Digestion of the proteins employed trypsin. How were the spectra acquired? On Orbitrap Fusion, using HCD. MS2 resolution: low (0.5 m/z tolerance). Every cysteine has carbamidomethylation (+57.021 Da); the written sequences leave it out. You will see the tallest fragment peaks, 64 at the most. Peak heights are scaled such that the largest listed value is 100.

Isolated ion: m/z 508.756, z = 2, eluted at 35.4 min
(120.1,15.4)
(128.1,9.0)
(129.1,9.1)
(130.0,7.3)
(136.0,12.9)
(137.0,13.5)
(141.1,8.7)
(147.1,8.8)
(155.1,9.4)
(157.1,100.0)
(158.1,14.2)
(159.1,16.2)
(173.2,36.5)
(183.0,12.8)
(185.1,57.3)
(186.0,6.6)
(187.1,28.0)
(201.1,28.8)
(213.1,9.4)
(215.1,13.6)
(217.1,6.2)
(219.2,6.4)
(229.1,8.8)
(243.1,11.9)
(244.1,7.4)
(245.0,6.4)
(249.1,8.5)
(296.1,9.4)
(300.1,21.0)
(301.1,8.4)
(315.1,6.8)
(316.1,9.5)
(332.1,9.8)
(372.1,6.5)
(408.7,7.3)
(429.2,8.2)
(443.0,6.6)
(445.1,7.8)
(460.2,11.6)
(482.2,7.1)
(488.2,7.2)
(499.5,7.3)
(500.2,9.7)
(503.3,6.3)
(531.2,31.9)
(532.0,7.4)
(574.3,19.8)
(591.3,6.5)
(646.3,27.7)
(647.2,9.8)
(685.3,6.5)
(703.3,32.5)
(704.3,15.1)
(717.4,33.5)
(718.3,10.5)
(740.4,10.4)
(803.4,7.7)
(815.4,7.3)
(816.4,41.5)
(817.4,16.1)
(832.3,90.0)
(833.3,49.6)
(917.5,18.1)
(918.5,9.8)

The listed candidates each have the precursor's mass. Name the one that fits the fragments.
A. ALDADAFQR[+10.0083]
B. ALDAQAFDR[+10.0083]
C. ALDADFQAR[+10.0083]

A; ALDADAFQR[+10.0083]. Ion matches (b and y): 8 for A, 6 for B and 6 for C.

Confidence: confident
Fragment matches: 460.2 -> y3 | 531.2 -> y4 | 646.3 -> y5 | 717.4 -> y6 | 832.3 -> y7 | 300.1 -> b3 | 296.1 -> y2-NH3 | 157.1 -> a2 | 185.1 -> y1 or b2 | 120.1 -> imm. F | 532.0 -> y4 M+1 | 647.2 -> y5 M+1 | 718.3 -> y6 M+1 | 833.3 -> y7 M+1